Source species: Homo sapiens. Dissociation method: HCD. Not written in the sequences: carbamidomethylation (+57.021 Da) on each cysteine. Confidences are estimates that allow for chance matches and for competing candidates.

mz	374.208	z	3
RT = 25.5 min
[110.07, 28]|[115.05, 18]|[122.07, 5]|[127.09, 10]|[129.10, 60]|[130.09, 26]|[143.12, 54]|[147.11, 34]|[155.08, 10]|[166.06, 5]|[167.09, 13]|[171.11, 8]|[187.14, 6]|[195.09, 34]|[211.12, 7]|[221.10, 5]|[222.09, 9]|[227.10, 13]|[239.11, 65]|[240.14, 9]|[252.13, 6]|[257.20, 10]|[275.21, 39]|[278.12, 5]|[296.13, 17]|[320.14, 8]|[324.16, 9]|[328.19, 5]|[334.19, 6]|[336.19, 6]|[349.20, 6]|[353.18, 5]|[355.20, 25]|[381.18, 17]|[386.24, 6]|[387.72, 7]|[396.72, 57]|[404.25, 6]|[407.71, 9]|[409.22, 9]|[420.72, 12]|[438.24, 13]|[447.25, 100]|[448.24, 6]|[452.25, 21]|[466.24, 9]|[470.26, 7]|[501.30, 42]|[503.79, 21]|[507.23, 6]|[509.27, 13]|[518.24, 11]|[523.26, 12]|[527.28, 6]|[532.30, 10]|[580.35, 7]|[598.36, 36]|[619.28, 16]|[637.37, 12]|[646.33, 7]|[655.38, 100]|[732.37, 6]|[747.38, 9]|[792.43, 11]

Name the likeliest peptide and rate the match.
GGITHGPPEKK
Assignment confidence: 0.99

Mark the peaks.
imm H = 110.07, b2 = 115.05, internal-GP-CO = 127.09, y1-H2O = 129.10, y1-NH3 = 130.09, internal-GI-CO = 143.12, y1 = 147.11, internal-GP = 155.08, internal-HG-CO = 167.09, internal-GI = 171.11, internal-HG = 195.09, internal-TH-CO = 211.12, internal-TH-H2O = 221.10, internal-PE = 227.10, internal-TH = 239.11, internal-GPP = 252.13, y2-H2O = 257.20, y2 = 275.21, internal-THG-H2O = 278.12, internal-THG = 296.13, y6++ = 328.19, y9+++ = 336.19, y10+++ = 355.20, internal-GPPE = 381.18, y3-H2O = 386.24, y7-H2O++ = 387.72, y7++ = 396.72, y3 = 404.25, internal-GITH = 409.22, y8-H2O++ = 438.24, y8++ = 447.25, internal-PPEK = 452.25, b5 = 466.24, y4 = 501.30, y9++ = 503.79, b6 = 523.26, y10++ = 532.30, y5-H2O = 580.35, y5 = 598.36, y6-H2O = 637.37, y6 = 655.38, y7 = 792.43